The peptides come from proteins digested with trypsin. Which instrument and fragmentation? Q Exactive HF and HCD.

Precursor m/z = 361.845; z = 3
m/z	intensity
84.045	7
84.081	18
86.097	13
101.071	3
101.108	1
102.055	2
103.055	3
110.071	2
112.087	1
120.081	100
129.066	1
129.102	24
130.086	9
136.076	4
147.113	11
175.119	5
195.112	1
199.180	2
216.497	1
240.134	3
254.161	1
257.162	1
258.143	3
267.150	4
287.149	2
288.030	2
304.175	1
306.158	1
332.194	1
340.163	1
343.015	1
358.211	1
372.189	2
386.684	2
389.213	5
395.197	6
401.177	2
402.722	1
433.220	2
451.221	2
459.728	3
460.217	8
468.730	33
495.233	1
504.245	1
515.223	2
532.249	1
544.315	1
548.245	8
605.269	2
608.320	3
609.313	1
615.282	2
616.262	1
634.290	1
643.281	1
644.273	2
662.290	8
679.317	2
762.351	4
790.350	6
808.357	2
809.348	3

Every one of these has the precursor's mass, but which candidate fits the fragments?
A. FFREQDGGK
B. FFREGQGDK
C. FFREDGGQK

It's C: FFREDGGQK. b and y ion matches: 4 for A, 4 for B and 8 for C.

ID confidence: 99%
Labelled peaks: 147.113 [y1]; 332.194 [y3]; 389.213 [y4]; 195.112 [y4 2+]; 504.245 [y5]; 395.197 [y7 2+]; 468.730 [y8 2+]; 809.348 [b7]; 129.102 [y1-H2O]; 130.086 [y1-NH3]; 257.162 [y2-H2O]; 258.143 [y2-NH3]; 372.189 [y4-NH3]; 615.282 [y6-H2O]; 616.262 [y6-NH3]; 386.684 [y7-NH3 2+]; 459.728 [y8-H2O 2+]; 460.217 [y8-NH3 2+]; 267.150 [a2]; 304.175 [internal FR]; 401.177 [internal RED]; 433.220 [internal FRE]; 548.245 [internal FRED]; 84.045 [imm. E-H2O]; 84.081 [imm. K-NH3]; 101.071 [imm. Q]; 101.108 [imm. K]; 102.055 [imm. E]; 112.087 [imm. R-NH3]; 120.081 [imm. F]